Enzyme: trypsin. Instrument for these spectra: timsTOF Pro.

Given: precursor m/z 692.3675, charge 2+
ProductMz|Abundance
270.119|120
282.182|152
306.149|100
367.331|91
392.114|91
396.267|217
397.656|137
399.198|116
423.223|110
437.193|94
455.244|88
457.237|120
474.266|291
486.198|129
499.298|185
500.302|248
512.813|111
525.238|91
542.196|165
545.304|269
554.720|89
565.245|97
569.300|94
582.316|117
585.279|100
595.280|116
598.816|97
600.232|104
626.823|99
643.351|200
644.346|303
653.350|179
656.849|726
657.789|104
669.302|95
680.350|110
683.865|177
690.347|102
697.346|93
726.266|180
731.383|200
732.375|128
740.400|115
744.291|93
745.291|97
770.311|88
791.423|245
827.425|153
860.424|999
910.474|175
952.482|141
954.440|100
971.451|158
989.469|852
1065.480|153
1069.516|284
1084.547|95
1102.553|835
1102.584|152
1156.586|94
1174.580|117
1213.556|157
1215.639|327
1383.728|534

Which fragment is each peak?
474.266 y4 | 545.304 y5 +A | 731.383 y6 +W | 860.424 y7 +E | 989.469 y8 +E | 1102.553 y9 +L | 1215.639 y10 +L | 656.849 y11^2 +P | 282.182 b3 +APL | 653.350 b6 +LEE | 910.474 b8 +WA | 457.237 y4-17 | 971.451 y8-18 | 1084.547 y9-18 | 1383.728 p | 399.198 ANNV internal | 582.316 PLLEE internal

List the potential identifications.
  APLLEEWANNVK	near certain

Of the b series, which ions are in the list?
b3, b6 and b8.

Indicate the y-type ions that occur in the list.
y4, y5, y6, y7, y8, y9, y10 and y11.

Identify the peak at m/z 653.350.
m/z 653.350 is b6: the first 6 residues (APLLEE), charge 1+.

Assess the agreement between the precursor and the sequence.
The computed m/z is 692.3670; the error is therefore +0.7 ppm.